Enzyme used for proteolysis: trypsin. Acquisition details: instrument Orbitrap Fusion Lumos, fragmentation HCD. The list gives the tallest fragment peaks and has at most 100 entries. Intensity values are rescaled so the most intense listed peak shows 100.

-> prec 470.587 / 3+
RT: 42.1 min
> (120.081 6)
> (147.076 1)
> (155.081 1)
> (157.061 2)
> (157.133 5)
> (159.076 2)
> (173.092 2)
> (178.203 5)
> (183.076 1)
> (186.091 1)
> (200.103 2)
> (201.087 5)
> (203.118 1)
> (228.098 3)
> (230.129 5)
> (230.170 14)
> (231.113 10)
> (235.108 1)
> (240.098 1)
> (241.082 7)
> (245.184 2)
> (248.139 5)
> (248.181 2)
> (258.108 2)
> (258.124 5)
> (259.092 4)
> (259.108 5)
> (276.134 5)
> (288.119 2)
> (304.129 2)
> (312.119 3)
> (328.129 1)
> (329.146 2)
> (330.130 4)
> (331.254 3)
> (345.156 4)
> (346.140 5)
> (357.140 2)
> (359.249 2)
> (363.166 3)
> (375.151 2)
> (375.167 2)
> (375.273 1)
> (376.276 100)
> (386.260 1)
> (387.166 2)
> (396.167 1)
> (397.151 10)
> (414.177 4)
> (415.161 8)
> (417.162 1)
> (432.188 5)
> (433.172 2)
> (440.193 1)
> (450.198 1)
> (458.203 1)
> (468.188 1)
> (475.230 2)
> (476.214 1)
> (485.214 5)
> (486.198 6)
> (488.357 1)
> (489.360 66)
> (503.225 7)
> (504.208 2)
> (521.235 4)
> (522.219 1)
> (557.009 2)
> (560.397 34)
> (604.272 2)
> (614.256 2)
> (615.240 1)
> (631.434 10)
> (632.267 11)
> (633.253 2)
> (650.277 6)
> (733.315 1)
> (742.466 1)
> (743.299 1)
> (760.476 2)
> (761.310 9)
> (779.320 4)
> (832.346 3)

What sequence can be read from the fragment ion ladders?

Taking the precursor at m/z 470.587 with its charge of 3+, we get a neutral mass of 1408.739 Da.

y ladder (C-terminus first), start = water + proton (19.018):
y1 376.276: +357.258 = K(+229.16)
y2 489.360: +113.084 = L/I
y3 560.397: +71.037 = A
y4 631.434: +71.037 = A
y5 760.476: +129.042 = E
Subtract the last y ion from the whole peptide (MH+): 649.27 = a gap of unknown composition

b ladder, starting at 1.007 for a proton, read from the N-terminus:
b2 276.134: +275.127 = maybe F + Q; order not shown
b3 363.166: +87.032 = S
b4 450.198: +87.032 = S
b5 521.235: +71.037 = A
b6 650.277: +129.042 = E
b7 779.320: +129.043 = E

These singly charged ions give only part of the sequence: [275.127 Da]SSAEEAALK[TMT6plex]. Any L could be I.

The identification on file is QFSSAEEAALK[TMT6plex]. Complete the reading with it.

275.127: QF, 275.127 by calculation
Peptide mass: 1408.740 Da (calculated).

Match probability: 99%
Peak identities:
F immonium	120.081
int SA	159.076
int AE-CO	173.092
int AE-H2O	183.076
int AE	201.087
intact tag	230.170
int FS	235.108
int EE-H2O	241.082
y2 2+	245.184
a2	248.139
b2-H2O	258.124
int EE	259.092
b2-NH3	259.108
b2	276.134
int SAE	288.119
int AEE-H2O	312.119
int AEE	330.130
b3-H2O	345.156
b3-NH3	346.140
y1-NH3	359.249
b3	363.166
int SSAE	375.151
y1	376.276
int SAEE	417.162
b4-H2O	432.188
b4-NH3	433.172
b4	450.198
y2	489.360
b5-H2O	503.225
b5-NH3	504.208
b5	521.235
y3	560.397
y4	631.434
b6-H2O	632.267
b6-NH3	633.253
b6	650.277
y5-H2O	742.466
y5	760.476
b7-H2O	761.310
b7	779.320
b8-H2O	832.346